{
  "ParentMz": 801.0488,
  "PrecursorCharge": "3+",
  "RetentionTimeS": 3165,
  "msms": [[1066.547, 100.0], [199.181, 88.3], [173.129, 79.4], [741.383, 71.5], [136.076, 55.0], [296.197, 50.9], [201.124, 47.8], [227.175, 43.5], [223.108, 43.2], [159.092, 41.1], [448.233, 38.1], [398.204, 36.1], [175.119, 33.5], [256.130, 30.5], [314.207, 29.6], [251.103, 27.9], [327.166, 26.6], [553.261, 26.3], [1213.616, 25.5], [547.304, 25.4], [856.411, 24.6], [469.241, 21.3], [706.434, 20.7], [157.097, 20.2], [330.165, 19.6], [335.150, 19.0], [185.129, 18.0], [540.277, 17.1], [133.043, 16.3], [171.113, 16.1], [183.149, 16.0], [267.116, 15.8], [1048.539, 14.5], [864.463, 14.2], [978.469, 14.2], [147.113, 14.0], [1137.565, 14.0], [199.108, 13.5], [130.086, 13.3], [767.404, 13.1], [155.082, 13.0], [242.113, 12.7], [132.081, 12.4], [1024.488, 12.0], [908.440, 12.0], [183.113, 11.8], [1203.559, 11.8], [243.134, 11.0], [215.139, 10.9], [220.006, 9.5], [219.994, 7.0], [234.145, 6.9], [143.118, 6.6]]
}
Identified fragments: 175.12 y1 +R; 335.15 y2 +C(cam); 448.23 y3 +L; 547.30 y4 +V; 741.38 y6 +GH; 856.41 y7 +D; 1066.55 y9 +PL; 1213.62 y10 +F; 227.18 b2 +LL; 314.21 b3 +S; 1048.54 y9-H2O; 296.20 b3-H2O; 199.18 a2; 173.13 int(LS-CO); 183.11 int(LS-H2O); 201.12 int(LS); 215.14 int(IE-CO); 243.13 int(IE); 330.17 int(SIE); 133.04 imm C(cam)
Top candidate: LLSIEADDNGC(cam)FPLDGHVLC(cam)R
Certainty: almost certain
PTMs: carbamidomethylation on C11 and carbamidomethylation on C20
Molecular formula: C102H161N29O34S2
Precursor mass error: +1.8 ppm
Intensity explained: 55%
Bond coverage: 10 of 20
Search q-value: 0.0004
Protein: Zyxin (ZYX, F7DZB2)
Observed mass: 2400.125 Da

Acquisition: The sample was taken from Equus caballus. Experimental condition: material: synovial fluid; health: osteoarthritis; extract: ProteoMiner low-abundance protein enrichment, on-bead tryptic digest. The digest was prepared with trypsin. Acquired on Q Exactive.